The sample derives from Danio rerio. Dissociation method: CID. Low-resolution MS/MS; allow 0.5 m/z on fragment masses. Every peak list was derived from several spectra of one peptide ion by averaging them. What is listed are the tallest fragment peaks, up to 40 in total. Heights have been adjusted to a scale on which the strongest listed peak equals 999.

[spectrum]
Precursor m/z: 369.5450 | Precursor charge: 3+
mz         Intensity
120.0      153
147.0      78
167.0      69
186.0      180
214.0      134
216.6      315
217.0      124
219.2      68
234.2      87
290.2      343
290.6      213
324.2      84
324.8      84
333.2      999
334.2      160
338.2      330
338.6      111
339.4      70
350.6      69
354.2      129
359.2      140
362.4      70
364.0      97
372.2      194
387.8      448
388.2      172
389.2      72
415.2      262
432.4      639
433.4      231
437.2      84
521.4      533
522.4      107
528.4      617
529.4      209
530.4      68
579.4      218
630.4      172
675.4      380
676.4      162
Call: REELFVVSK
Assignment confidence: very high, 99%
PTMs: none
Elemental formula: C50H83N13O15
Cleavages seen: 5 of 8
Matched peaks: 234.2 [y2+] | 333.2 [y3+] | 432.4 [y4+] | 216.6 [y4++] | 579.4 [y5+] | 290.2 [y5++] | 415.2 [b3+] | 528.4 [b4+] | 675.4 [b5+] | 338.2 [b5++] | 387.8 [b6++] | 437.2 [b7++] | 120.0 [immonium F] | 433.4 [y4+ isotope] | 529.4 [b4+ isotope] | 676.4 [b5+ isotope]